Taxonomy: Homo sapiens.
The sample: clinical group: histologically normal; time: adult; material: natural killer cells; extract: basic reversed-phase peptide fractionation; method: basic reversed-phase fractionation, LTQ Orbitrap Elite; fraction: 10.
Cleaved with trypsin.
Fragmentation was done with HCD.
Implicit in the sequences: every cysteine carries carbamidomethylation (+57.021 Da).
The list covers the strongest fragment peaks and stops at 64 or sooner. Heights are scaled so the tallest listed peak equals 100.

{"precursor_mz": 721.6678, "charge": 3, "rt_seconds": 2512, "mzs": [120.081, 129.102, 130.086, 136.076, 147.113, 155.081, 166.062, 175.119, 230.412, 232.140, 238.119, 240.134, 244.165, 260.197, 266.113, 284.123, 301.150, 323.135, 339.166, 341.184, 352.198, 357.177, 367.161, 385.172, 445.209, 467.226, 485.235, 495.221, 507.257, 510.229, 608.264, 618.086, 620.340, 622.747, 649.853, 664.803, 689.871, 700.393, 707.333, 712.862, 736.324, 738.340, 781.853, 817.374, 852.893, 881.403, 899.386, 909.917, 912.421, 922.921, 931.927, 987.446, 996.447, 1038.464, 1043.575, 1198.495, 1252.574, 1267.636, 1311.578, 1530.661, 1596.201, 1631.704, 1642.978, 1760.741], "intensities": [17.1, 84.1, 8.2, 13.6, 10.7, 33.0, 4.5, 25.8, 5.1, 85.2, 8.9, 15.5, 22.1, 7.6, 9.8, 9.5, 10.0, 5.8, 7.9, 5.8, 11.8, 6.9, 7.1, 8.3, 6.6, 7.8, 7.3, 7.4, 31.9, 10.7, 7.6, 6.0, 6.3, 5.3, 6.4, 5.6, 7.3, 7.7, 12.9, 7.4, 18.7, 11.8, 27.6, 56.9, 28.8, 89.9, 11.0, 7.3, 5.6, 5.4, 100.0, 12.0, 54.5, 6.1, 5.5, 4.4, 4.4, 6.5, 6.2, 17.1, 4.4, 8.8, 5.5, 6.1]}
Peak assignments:
y_1 +R 175.12
y_2 +G 232.14
y_4 +YD 510.23
y_6 +PE 736.32
y_7 +Y 899.39
y_9++ +CR 608.26
y_10++ +L 664.80
y_11++ +F 738.34
y_12++ +S 781.85
y_13++ +A 817.37
y_14++ +A 852.89
y_15++ +G 881.40
y_16++ +T 931.93
y_17++ +E 996.45
b_2 +(carb)-KE 301.15
y_8-NH3 1038.46
y_9-NH3 1198.50
y_10-NH3 1311.58
y_16-H2O++ 922.92
y_17-H2O++ 987.45
b_2-NH3 284.12
b_3-NH3 385.17
imm. F 120.08
imm. Y 136.08
Best candidate: (carb)-KETGAASFLCRYPEYDGR
Certainty: 99%
Monoisotopic mass: 2161.9851 Da
Bond coverage: 14 of 17
Protein match: Tripeptidyl-peptidase 2 (TPP2, P29144)
Position in protein: 19-36
Measured neutral mass: 2161.982 Da
Order taken from the database: C10-R11, P13-E14, Y15-D16